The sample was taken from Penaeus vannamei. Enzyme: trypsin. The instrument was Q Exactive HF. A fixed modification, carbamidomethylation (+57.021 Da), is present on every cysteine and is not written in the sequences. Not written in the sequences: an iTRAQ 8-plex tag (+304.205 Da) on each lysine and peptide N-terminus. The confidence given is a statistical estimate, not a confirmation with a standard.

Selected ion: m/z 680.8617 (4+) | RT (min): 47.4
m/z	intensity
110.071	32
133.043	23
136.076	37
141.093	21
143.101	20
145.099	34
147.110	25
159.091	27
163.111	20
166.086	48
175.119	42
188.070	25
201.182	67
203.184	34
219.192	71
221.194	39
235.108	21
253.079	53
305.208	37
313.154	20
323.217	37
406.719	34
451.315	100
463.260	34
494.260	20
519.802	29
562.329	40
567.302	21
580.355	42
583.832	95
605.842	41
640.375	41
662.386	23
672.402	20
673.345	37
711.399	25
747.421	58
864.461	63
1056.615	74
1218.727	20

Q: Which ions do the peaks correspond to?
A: 110.07 [imm H]; 133.04 [imm C(cam)]; 406.72 [b5^2]; 451.32 [y1]; 463.26 [b6^2]; 519.80 [b7^2]; 580.36 [y2]; 583.83 [b8^2]; 640.38 [b9^2]; 711.40 [y3]; 747.42 [b11^2]

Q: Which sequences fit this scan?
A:
* AANHNILQIVDVCQEMEK (confident, 99%)

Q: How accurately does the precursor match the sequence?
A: The computed m/z is 680.8634; the error is therefore -2.6 ppm.

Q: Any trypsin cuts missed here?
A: Missed cleavages: none.